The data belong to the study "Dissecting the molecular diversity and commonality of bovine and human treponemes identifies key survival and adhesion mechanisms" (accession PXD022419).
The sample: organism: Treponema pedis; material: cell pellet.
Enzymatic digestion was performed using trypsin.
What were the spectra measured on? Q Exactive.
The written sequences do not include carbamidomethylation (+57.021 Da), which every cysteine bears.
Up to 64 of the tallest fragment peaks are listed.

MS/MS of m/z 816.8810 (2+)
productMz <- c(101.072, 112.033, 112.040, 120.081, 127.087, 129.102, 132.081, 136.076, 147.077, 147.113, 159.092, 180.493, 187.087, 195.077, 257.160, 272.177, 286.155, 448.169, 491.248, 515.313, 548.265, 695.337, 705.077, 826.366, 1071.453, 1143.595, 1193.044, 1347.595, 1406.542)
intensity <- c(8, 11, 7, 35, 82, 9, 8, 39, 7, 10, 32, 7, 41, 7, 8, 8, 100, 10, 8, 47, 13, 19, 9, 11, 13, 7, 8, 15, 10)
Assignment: VWLYGGMMFGSEQK (0.99)
Chemical formula: C75H109N17O20S2
Theoretical neutral mass: 1631.7476 Da
Bond coverage: 7 of 13
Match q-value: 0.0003
Protein: Small ribosomal subunit protein uS3 (rpsC, S5ZXC2)
Precursor neutral mass: 1631.747 Da
Order taken from the database: V1-W2, L3-Y4, G5-M7, S11-Q13
Peak identities:
| m/z | ion |
|---|---|
| 147.113 | y1+ |
| 491.248 | y4+ |
| 548.265 | y5+ |
| 695.337 | y6+ |
| 826.366 | y7+ |
| 1071.453 | y10+ |
| 1347.595 | y12+ |
| 286.155 | b2+ |
| 129.102 | y1-H2O+ |
| 257.160 | y2-H2O+ |
| 101.072 | immonium Q |
| 120.081 | immonium F |
| 136.076 | immonium Y |
| 159.092 | immonium W |